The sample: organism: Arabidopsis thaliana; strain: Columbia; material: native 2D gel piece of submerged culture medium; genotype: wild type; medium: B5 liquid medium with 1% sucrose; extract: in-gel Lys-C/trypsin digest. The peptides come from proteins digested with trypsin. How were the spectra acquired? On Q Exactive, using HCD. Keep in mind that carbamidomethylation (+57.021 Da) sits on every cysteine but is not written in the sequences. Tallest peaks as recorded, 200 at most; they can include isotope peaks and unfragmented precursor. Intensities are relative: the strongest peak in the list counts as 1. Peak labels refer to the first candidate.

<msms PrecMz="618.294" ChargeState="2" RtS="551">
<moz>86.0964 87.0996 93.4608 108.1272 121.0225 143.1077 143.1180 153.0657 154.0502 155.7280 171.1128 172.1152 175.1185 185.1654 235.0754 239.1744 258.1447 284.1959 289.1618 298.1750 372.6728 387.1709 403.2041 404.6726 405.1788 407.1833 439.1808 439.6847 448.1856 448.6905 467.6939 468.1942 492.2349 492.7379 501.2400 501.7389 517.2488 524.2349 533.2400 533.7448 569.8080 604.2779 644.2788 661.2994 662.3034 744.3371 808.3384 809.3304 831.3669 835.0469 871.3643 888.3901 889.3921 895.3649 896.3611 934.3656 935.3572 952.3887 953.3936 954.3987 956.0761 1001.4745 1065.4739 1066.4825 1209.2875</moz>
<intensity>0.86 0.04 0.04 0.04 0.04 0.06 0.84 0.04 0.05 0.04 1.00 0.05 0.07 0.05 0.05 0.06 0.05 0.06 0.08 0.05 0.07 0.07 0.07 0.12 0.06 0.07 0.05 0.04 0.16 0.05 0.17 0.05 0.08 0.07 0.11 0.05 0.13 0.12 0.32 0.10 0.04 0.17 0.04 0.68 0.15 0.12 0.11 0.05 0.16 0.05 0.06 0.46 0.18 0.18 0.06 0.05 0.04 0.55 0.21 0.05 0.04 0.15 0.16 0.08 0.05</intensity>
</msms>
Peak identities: 175.1185 is y1 | 289.1618 is y2 | 403.2041 is y3 | 517.2488 is y4 | 604.2779 is y5 | 661.2994 is y6 | 808.3384 is y7 | 404.6726 is y7(2+) | 895.3649 is y8 | 448.1856 is y8(2+) | 952.3887 is y9 | 1065.4739 is y10 | 533.2400 is y10(2+) | 171.1128 is b2 | 284.1959 is b3 | 644.2788 is y6-NH3 | 744.3371 is y7-CH4SO | 372.6728 is y7-CH4SO(2+) | 831.3669 is y8-CH4SO | 439.1808 is y8-H2O(2+) | 888.3901 is y9-CH4SO | 935.3572 is y9-NH3 | 467.6939 is y9-H2O(2+) | 1001.4745 is y10-CH4SO | 501.2400 is y10-CH4SO(2+) | 524.2349 is y10-H2O(2+) | 143.1180 is a2 | 235.0754 is int SM[+15.9949] | 258.1447 is int LGS | 405.1788 is int LGSM[+15.9949] | 86.0964 is imm. L/I | 87.0996 is imm. L/I+i | 172.1152 is b2+i | 439.6847 is y8-H2O(2+)+i | 448.6905 is y8(2+)+i | 468.1942 is y9-H2O(2+)+i | 501.7389 is y10-CH4SO(2+)+i | 533.7448 is y10(2+)+i | 662.3034 is y6+i | 889.3921 is y9-CH4SO+i | 896.3611 is y8+i | 953.3936 is y9+i | 954.3987 is y9+2i | 1066.4825 is y10+i
Peptide matches:
1) AVLGSM[+15.9949]GSNNNR (99%)
Formula: C47H82N18O19S
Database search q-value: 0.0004